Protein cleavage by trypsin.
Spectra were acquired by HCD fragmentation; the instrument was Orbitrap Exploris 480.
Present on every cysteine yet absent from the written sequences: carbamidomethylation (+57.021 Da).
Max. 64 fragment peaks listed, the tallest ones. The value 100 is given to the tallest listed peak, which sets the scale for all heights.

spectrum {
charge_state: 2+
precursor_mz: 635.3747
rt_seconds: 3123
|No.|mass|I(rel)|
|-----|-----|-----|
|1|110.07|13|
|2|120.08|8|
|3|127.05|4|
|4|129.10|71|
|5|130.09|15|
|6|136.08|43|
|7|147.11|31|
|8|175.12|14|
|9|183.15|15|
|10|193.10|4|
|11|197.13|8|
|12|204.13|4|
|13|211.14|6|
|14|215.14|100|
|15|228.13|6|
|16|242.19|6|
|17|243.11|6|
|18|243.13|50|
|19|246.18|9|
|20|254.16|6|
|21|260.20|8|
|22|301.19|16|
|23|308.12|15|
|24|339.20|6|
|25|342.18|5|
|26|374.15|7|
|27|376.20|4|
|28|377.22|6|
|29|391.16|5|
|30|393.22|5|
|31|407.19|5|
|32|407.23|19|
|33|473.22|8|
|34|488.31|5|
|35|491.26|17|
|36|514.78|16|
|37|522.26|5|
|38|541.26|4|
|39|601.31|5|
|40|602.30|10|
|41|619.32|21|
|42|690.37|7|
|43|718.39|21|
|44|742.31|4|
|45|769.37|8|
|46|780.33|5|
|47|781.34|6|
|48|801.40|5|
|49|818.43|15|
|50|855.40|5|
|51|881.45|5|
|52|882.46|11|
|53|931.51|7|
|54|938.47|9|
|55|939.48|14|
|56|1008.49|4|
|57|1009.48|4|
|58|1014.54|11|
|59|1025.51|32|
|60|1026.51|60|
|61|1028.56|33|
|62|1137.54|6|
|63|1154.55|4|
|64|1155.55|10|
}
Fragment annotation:
m/z 129.10: y1-H2O
m/z 1028.56: y9
m/z 147.11: y1
m/z 514.78: y9^2
m/z 818.43: y7
m/z 130.09: y1-NH3
m/z 260.20: y2
m/z 690.37: y6
m/z 931.51: y8
m/z 242.19: b2
m/z 801.40: y7-NH3
m/z 488.31: y4
Match: KLPIQSDVEIK
Conf.: 0.99
Alternatives: -
Modified residues: none
Formula: C57H100N14O18
Calculated mass: 1268.7340 Da
Cleavages seen: 7 of 10
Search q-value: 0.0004
Measured neutral mass: 1268.735 Da
Likely also present: LESGYVQNMVK (2+, m/z 634.32): b2 243.13, y2 246.18, y3 377.22, y4 491.26, y5 619.32, y6 718.39, y7 881.45, y8 938.47, y9 1025.51, y10 1154.55